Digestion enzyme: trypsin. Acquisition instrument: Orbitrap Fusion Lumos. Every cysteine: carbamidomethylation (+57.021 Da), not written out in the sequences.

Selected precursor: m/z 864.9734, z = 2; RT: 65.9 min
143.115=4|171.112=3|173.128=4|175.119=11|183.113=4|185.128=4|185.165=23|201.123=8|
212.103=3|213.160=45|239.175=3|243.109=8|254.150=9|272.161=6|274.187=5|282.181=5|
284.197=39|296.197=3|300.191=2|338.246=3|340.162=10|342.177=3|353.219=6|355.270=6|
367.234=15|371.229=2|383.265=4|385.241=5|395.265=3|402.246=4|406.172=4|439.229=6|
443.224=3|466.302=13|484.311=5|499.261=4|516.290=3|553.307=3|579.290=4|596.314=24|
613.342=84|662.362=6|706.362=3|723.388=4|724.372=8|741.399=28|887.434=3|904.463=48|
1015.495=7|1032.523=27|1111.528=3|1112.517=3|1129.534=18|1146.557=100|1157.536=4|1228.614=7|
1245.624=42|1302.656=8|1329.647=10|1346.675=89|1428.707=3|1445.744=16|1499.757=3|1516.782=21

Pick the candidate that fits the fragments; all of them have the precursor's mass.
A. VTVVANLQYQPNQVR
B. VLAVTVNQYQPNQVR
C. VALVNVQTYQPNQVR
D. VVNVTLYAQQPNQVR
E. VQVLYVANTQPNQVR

B, that is, VLAVTVNQYQPNQVR. The b and y ion matches total 10 for A, 17 for B, 13 for C, 6 for D and 6 for E.

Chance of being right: 0.99
What each peak is: int. AV 171.112; int. VT-28 173.128; y1 175.119; int. VT-18 183.113; int. LA 185.128; a2 185.165; int. VT 201.123; int. PN 212.103; b2 213.160; int. NQ 243.109; int. AVT-18 254.150; int. AVT 272.161; y2 274.187; int. VTV-18 282.181; b3 284.197; int. VTV 300.191; int. QPN 340.162; int. VNQ 342.177; a4 355.270; int. AVTV 371.229; b4 383.265; y3 402.246; int. NQY 406.172; int. PNQV 439.229; int. TVNQ 443.224; b5-18 466.302; b5 484.311; y4-17 499.261; y4 516.290; y5-17 596.314; y5 613.342; y6-17 724.372; y6 741.399; y7-17 887.434; y7 904.463; y8-17 1015.495; y8 1032.523; y9-17 1129.534; y9 1146.557; y10-17 1228.614; y10 1245.624; y11-17 1329.647; y11 1346.675; y12-17 1428.707; y12 1445.744; y13-17 1499.757; y13 1516.782